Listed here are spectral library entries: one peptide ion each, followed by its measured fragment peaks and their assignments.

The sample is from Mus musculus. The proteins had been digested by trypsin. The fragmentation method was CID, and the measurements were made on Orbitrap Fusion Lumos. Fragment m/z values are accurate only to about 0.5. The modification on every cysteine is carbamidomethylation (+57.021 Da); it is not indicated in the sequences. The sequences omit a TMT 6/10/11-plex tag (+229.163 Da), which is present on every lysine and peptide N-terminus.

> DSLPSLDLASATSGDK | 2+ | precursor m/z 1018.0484
345.23 ... 12 "b1", 376.28 ... 24 "y1", 432.28 ... 21 "b2", 517.36 ... 13 "a3", 545.42 ... 42 "b3", 635.47 ... 11 "y4", 736.53 ... 15 "y5", 807.62 ... 10 "y6"
842.57 ... 12 "b6", 894.56 ... 24 "y7", 903.94 ... 8, 939.30 ... 9, 953.56 ... 8, 957.52 ... 61 "b7", 958.50 ... 13 "b7 13C", 964.71 ... 14
965.61 ... 28 "y8", 972.63 ... 9, 981.57 ... 11, 982.43 ... 12, 985.99 ... 42, 987.10 ... 9, 991.11 ... 28, 996.92 ... 8
999.99 ... 24, 1001.10 ... 10, 1070.68 ... 18 "b8", 1078.70 ... 45 "y9", 1079.82 ... 13 "y9 13C", 1096.88 ... 9, 1141.70 ... 20 "b9", 1193.66 ... 31 "y10"
1228.68 ... 10 "b10", 1299.79 ... 10 "b11", 1490.88 ... 100 "y13", 1491.89 ... 18 "y13 13C", 1659.99 ... 42 "b15", 1661.01 ... 8 "b15 13C", 1690.95 ... 15 "y15", 1878.08 ... 8
Match confidence: high

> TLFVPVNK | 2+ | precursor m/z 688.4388
230.15 ... 12, 248.02 ... 9, 331.22 ... 19 "b1", 376.25 ... 23 "y1", 395.21 ... 16, 444.33 ... 31 "b2", 466.17 ... 37, 467.11 ... 21
490.31 ... 30 "y2", 535.24 ... 18, 536.17 ... 19, 563.45 ... 9 "a3", 564.77 ... 13, 591.38 ... 100 "b3", 592.35 ... 14 "b3 13C", 653.24 ... 13
656.56 ... 12, 662.54 ... 20, 666.54 ... 23, 668.60 ... 12, 669.44 ... 10, 670.43 ... 20, 672.26 ... 12, 674.13 ... 16
675.43 ... 66, 676.49 ... 51, 677.46 ... 12, 679.51 ... 45 "parent-H2O++", 785.58 ... 19 "y5", 822.49 ... 14, 823.52 ... 13, 909.55 ... 9
910.52 ... 17, 932.61 ... 21 "y6", 1017.62 ... 11, 1045.71 ... 15 "y7", 1217.85 ... 14, 1218.76 ... 16, 1219.81 ... 9, 1220.83 ... 12
Match confidence: fairly high